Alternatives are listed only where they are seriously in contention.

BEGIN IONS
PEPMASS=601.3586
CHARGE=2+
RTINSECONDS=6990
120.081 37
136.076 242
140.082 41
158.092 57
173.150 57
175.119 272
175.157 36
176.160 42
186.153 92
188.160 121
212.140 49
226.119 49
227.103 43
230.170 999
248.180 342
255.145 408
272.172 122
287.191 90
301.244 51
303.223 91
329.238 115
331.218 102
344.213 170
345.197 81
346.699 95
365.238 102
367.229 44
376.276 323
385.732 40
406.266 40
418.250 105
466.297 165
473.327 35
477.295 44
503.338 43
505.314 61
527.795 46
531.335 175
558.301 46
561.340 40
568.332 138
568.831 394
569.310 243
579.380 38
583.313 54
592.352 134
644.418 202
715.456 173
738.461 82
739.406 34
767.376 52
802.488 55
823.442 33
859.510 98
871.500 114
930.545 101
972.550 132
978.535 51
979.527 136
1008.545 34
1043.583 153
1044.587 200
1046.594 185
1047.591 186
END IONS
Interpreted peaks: 175.12 (y1 +R), 272.17 (y2 +P), 558.30 (y6), 871.50 (y9 +SLL), 331.22 (b1 +[TMT6plex]-T), 418.25 (b2 +S), 531.34 (b3 +L), 644.42 (b4 +L), 715.46 (b5 +A), 802.49 (b6 +S), 859.51 (b7 +G), 930.55 (b8 +A), 158.09 (y1-NH3), 255.15 (y2-NH3), 303.22 (a1), 503.34 (a3), 592.35 (prec-H2O(2+)), 226.12 (int(GAP)), 230.17 (intact tag)
Likeliest peptide: [TMT6plex]-TSLLASGAPR - high, 99%
Mods: a TMT 6/10/11-plex tag on the N-terminus
Share of listed intensity explained: 41%
Cleavages seen: 9 of 9
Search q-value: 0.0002

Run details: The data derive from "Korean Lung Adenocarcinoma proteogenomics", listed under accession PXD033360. The sample was sourced from Homo sapiens. The sample: material: lung tissue; clinical group: never-smoker lung adenocarcinoma without EGFR or ALK alteration; extract: tryptic peptides, high-pH reversed-phase fraction, global proteome; fraction: 10. The enzyme used for digestion was trypsin. Run on Q Exactive, fragmented with HCD.